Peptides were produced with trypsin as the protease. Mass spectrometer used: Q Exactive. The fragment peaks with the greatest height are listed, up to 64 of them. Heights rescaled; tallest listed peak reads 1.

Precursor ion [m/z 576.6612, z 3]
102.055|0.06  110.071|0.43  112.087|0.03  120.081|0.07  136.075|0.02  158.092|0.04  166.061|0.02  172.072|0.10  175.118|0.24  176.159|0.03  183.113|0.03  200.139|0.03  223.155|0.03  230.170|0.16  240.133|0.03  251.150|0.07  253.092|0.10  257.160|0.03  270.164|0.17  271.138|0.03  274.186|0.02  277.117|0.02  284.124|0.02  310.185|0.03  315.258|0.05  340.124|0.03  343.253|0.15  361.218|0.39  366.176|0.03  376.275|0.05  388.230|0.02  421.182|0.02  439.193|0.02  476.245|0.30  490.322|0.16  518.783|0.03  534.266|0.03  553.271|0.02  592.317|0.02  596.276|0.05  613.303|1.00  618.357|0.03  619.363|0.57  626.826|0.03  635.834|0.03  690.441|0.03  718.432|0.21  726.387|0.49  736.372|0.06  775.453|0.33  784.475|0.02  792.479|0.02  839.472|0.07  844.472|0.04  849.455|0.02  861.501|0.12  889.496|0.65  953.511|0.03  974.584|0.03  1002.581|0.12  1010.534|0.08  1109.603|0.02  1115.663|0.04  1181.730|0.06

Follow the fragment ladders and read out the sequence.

Neutral precursor mass: 1726.962 Da, from m/z 576.6612 at charge 3+.

Start at 19.018 (water plus a proton) and follow the y series from the C-terminus:
y1 175.118: +156.100 = R
y2 274.186: +99.068 = V
y3 361.218: +87.032 = S
y4 476.245: +115.027 = D
y5 613.303: +137.058 = H
y6 726.387: +113.084 = L/I
y7 839.472: +113.085 = L/I
y8 953.511: +114.039 = N
y9 1010.534: +57.023 = G
y10 1109.603: +99.069 = V
Subtracting the last y ion from MH+: 618.37 = unidentified residues

b-ion ladder, read starting at the N-terminus, from a single proton (1.007):
b1 343.253: +342.246 = L/I with the terminal +229.16
b2 490.322: +147.069 = F
b3 619.363: +129.041 = E
b4 718.432: +99.069 = V
b5 775.453: +57.021 = G
b6 889.496: +114.043 = N
b7 1002.581: +113.085 = L/I
b8 1115.663: +113.082 = L/I

The spectrum matches [TMT6plex]-LFEVGNILHDSVR, whose calculated mass is 1726.957 Da. The steps do not tell L from I, so the letters chosen there are not shown by the ladders.

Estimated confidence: confident
Peak assignments: Imm-E (102.06); Imm-H (110.07); Imm-R-NH3 (112.09); Imm-F (120.08); y1-NH3 (158.09); int(GN) (172.07); y1 (175.12); int(LH-CO) (223.16); tag ion (230.17); int(LH) (251.15); int(HD) (253.09); y2-NH3 (257.16); int(VGN) (271.14); y2 (274.19); int(FE) (277.12); a1 (315.26); int(HDS) (340.12); b1 (343.25); y3 (361.22); int(LHD) (366.18); int(HDSV) (439.19); y4 (476.25); b2 (490.32); y5-NH3 (596.28); y5 (613.30); b9-NH3²⁺ (618.36); b3 (619.36); a4 (690.44); b4 (718.43); y6 (726.39); b5 (775.45); y7 (839.47); a6 (861.50); b6 (889.50); y8 (953.51); a7 (974.58); b7 (1002.58); y9 (1010.53); y10 (1109.60); b8 (1115.66)